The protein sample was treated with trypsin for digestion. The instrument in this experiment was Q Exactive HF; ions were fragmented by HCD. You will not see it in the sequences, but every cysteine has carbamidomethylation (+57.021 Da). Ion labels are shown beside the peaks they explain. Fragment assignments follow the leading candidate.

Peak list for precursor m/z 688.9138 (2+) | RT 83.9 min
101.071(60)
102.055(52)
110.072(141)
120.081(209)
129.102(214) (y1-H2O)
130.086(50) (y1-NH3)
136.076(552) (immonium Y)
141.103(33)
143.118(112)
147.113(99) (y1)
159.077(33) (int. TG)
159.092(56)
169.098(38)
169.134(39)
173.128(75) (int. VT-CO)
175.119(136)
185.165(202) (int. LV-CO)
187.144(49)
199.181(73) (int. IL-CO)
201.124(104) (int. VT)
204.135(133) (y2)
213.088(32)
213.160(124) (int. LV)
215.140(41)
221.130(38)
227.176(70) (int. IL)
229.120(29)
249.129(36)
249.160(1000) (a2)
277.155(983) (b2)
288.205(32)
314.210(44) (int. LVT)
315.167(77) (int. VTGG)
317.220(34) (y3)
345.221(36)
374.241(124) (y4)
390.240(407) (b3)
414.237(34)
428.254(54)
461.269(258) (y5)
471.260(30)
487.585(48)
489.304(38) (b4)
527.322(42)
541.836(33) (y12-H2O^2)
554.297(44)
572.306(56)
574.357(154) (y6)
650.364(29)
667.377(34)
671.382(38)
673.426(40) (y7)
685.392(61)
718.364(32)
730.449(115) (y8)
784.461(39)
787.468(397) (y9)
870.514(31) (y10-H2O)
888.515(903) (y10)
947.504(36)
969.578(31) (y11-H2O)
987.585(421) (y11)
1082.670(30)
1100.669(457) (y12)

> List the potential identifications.
- YILVTGGVISGIGK: 99%